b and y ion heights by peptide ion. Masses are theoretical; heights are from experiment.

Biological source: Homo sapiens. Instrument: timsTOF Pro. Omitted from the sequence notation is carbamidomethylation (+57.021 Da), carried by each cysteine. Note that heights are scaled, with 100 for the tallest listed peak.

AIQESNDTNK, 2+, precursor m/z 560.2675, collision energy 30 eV
    362.203	92 (y3)
    442.230	64 (b4)
    477.230	45 (y4)
    591.273	33 (y5)
    678.305	62 (y6)
    807.348	100 (y7)
    935.406	75 (y8)

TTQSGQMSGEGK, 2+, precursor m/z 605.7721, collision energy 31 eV
    390.198	93 (y4)
    477.230	100 (y5)
    608.271	44 (y6)
    793.351	57 (y8)
    880.383	22 (y9)
    1008.441	75 (y10)

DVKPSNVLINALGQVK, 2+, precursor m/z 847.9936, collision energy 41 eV
    246.181	56 (y2)
    374.240	41 (y3)
    431.261	75 (y4)
    527.282	75 (b5)
    544.345	67 (y5)
    615.382	29 (y6)
    641.325	24 (b6)
    729.425	44 (y7)
    740.394	49 (b7)
    842.509	100 (y8)
    853.478	52 (b8)
    955.594	66 (y9)
    1080.605	34 (b10)
    1168.705	97 (y11)
    1255.737	34 (y12)
    1352.790	25 (y13)
    1449.806	7 (b14)

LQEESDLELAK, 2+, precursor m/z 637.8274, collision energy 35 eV
    331.234	42 (y3)
    460.277	33 (y4)
    573.361	26 (y5)
    688.388	66 (y6)
    775.420	100 (y7)
    904.462	32 (y8)
    1033.505	38 (y9)
    1057.505	18 (b9)

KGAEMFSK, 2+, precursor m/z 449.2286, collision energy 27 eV
    234.145	79 (y2)
    386.203	75 (b4)
    512.254	59 (y4)
    517.244	83 (b5)
    641.296	20 (y5)
    712.333	24 (y6)
    751.344	100 (b7)
    769.355	88 (y7)